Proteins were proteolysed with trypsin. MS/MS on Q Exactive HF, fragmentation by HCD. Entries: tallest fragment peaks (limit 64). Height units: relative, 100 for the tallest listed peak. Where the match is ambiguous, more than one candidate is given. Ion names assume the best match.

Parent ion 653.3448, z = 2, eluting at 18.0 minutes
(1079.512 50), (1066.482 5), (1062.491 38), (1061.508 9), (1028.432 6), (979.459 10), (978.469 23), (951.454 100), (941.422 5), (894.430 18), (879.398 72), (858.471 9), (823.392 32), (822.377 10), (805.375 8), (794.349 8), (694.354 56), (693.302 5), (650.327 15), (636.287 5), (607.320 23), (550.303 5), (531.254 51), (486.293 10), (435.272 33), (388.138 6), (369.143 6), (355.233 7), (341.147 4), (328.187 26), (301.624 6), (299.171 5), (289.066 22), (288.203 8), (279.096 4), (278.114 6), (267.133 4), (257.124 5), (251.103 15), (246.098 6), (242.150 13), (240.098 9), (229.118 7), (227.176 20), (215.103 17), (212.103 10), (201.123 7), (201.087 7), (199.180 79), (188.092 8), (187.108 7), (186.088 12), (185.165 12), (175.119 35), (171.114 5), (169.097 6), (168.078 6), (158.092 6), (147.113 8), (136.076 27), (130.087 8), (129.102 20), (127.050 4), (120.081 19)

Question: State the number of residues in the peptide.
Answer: 12 residues.

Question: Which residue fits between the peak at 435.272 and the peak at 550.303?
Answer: It works out to 115.031, which fits aspartate (D) (residue mass 115.027).

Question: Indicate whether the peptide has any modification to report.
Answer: No, none to report.

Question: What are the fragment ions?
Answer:
120.081  imm F
158.092  y1-NH3
175.119  y1
186.088  internal QG
199.180  a2
201.087  internal AE
227.176  b2
242.150  internal IQ
257.124  internal QGA
288.203  y2
299.171  internal IQG
355.233  b3
435.272  y3
531.254  y10-H2O++
550.303  y4
607.320  y5
694.354  y6
823.392  y7
894.430  y8
951.454  y9
1061.508  y10-H2O
1062.491  y10-NH3
1079.512  y10

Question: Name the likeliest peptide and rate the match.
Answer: IIQGAESGDFLR, 99%
Further peaks fit a co-eluting peptide: VDLVGGDQAFER, 2+, precursor 653.32. Ions: b2 215.103, b3 328.187, y5 650.327, y7 822.377, y8 879.398, y9 978.469